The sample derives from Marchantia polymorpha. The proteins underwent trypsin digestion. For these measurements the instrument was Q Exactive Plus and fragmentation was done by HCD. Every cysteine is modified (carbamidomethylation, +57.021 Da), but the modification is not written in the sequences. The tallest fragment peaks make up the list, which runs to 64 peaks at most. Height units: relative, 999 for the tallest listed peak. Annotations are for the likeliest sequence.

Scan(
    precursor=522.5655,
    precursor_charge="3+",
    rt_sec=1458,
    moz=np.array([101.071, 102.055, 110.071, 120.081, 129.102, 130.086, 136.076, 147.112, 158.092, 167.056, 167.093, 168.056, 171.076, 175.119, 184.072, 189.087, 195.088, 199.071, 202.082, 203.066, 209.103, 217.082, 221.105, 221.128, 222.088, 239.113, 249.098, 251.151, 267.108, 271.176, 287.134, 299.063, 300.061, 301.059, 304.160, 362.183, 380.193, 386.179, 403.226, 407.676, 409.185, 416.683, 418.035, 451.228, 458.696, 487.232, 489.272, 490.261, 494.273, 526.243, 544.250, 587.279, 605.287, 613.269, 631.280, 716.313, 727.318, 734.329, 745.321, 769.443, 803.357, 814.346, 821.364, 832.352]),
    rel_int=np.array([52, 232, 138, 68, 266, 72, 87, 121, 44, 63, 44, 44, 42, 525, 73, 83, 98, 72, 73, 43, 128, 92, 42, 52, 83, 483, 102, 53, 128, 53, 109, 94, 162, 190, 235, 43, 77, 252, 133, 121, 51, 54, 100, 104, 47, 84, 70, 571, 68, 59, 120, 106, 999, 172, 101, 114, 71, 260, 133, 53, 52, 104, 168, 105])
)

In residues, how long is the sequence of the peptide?
Its length is 14 residues.

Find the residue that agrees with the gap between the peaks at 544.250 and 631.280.
With a residue mass of 87.032, serine (S) matches the gap of 87.030.

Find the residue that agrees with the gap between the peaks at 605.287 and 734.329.
The match is glutamate (E): gap 129.042, residue mass 129.043.

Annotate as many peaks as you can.
175.119 y_1 | 304.160 y_2 | 403.226 y_3 | 490.261 y_4 | 605.287 y_5 | 734.329 y_6 | 821.364 y_7 | 239.113 b_2 | 386.179 b_3 | 487.232 b_4 | 544.250 b_5 | 631.280 b_6 | 745.321 b_7 | 832.352 b_8 | 416.683 b_8++ | 158.092 y_1-NH3 | 287.134 y_2-NH3 | 587.279 y_5-H2O | 716.313 y_6-H2O | 803.357 y_7-H2O | 221.105 b_2-H2O | 526.243 b_5-H2O | 613.269 b_6-H2O | 727.318 b_7-H2O | 814.346 b_8-H2O | 407.676 b_8-H2O++ | 184.072 internal SN-H2O | 189.087 internal SE-CO | 199.071 internal SE-H2O | 202.082 internal SN | 203.066 internal DS | 217.082 internal SE | 102.055 immonium E | 110.071 immonium H | 120.081 immonium F

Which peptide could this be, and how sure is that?
- THFTGSNSEDSVER: 99%

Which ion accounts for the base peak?
m/z 605.287 is due to y_5, that is, the last 5 residues (DSVER), charge 1+.

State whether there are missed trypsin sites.
Count: 0.

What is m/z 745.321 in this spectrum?
m/z 745.321 = b_7; the first 7 residues (THFTGSN), charge 1+.

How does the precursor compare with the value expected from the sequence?
Expected m/z 522.5657; deviation -0.5 ppm.